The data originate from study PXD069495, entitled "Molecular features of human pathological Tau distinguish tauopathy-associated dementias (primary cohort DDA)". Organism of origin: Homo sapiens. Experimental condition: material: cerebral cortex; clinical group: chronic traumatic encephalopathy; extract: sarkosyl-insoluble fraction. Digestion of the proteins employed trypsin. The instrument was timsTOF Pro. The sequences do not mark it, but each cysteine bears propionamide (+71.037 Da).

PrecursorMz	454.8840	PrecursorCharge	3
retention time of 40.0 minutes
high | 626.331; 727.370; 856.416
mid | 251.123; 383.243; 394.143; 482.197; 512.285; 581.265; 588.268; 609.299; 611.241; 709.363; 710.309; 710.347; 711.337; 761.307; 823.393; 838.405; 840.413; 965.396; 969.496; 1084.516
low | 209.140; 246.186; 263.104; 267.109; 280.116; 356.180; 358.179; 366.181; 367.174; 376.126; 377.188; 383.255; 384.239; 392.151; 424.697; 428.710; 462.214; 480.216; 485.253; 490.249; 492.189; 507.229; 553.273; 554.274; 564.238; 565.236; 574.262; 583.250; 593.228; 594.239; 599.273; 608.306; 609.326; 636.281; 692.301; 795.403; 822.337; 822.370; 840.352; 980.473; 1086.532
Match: MFDLETNEHVK
Probability: 99%
Also possible: none
Chemical formula: C59H91N15O20S | Theoretical neutral mass: 1361.6286 Da | Error: +1.2 ppm | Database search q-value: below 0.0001 | Order taken from the database: M1-F2, V10-K11
Annotation: [(727.370, "y6"), (856.416, "y7"), (626.331, "y5"), (969.496, "y8"), (838.405, "y7-H2O"), (394.143, "b3"), (1084.516, "y9"), (709.363, "y6-H2O"), (383.243, "y3"), (512.285, "y4"), (609.299, "y5-NH3"), (710.347, "y6-NH3"), (251.123, "a2"), (482.197, "TNEH internal"), (507.229, "b4"), (428.710, "y7++"), (267.109, "EH internal"), (263.104, "FD internal"), (636.281, "b5"), (485.253, "y8++"), (246.186, "y2"), (376.126, "b3-H2O"), (608.306, "y5-H2O")]